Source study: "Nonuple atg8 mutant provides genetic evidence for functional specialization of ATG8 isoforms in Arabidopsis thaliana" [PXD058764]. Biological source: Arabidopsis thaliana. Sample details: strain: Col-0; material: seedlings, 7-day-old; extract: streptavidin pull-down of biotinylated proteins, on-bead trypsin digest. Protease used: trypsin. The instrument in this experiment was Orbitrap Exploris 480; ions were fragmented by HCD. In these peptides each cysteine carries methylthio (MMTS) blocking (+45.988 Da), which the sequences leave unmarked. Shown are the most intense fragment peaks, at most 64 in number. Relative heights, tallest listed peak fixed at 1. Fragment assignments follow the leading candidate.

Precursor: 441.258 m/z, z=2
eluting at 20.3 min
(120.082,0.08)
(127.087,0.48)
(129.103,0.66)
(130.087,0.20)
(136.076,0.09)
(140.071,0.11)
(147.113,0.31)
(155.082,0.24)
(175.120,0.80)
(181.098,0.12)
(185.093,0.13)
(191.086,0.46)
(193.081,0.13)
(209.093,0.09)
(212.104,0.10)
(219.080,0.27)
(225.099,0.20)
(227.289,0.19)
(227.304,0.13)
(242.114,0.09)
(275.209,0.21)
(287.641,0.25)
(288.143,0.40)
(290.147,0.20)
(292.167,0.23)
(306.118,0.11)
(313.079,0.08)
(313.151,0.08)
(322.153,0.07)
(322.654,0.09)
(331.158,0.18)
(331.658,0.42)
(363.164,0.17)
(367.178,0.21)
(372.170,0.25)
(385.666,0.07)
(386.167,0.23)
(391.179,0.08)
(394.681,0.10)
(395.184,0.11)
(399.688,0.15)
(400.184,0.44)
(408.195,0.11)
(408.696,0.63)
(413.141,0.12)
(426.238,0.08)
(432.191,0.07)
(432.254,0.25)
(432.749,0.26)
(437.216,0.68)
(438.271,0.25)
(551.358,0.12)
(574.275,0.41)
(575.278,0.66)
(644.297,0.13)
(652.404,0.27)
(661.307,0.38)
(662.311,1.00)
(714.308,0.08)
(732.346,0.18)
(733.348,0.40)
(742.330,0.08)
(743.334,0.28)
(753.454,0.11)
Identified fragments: y_1-H2O = 129.103, y_1-NH3 = 130.087, imm(Y) = 136.076, y_1 = 147.113, b_2-H2O = 212.104, y_2 = 275.209, b_3-H2O = 313.151, b_3 = 331.158, b_4-H2O = 426.238, parent-H2O^2 = 432.254, parent-NH3^2 = 432.749, y_3 = 438.271, y_4 = 551.358, y_5 = 652.404, y_6 = 753.454
Shortlist:
1. QTTIYKK (firm, 99%)
Monoisotopic mass: 880.5018 Da
Matched intensity: 20%
Backbone bonds with an ion: 6 of 6
Protein's organism: Arabidopsis thaliana
Neutral mass: 880.501 Da